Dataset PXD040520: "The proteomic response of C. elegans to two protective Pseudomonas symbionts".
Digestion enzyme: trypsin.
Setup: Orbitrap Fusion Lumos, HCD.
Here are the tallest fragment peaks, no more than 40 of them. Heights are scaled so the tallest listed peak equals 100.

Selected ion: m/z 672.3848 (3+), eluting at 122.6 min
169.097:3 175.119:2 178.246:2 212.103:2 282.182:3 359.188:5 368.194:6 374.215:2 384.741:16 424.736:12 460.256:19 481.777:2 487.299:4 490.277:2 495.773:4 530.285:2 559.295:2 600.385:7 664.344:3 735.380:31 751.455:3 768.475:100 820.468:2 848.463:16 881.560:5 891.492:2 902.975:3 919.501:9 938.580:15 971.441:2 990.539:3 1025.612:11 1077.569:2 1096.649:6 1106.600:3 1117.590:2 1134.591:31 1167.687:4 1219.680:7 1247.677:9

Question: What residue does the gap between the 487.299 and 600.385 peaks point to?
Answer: The distance between the peaks is 113.086, which fits the residue mass of leucine or isoleucine (L/I), 113.084.

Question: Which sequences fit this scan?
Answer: RYAVSSAIAASGIPALLQAR
Assignment confidence: 99%

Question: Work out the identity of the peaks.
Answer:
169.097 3 int. PA
175.119 2 y1
178.246 2 unknown
212.103 2 unknown
282.182 3 int. IPA
359.188 5 b7-H2O²⁺
368.194 6 b7²⁺
374.215 2 y3
384.741 16 y7²⁺
424.736 12 b8²⁺
460.256 19 b9²⁺
481.777 2 unknown
487.299 4 y4
490.277 2 b4
495.773 4 b10²⁺
530.285 2 b11-H2O²⁺
559.295 2 b5-H2O
600.385 7 y5
664.344 3 b6
735.380 31 b7
751.455 3 unknown
768.475 100 y7
820.468 2 a8
848.463 16 b8
881.560 5 y8
891.492 2 unknown
902.975 3 unknown
919.501 9 b9
938.580 15 y9
971.441 2 unknown
990.539 3 b10
1025.612 11 y10
1077.569 2 b11
1096.649 6 y11
1106.600 3 a12
1117.590 2 unknown
1134.591 31 b12
1167.687 4 y12
1219.680 7 a13
1247.677 9 b13

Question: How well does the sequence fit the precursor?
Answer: Theory gives m/z 672.3847; the error is then +0.1 ppm.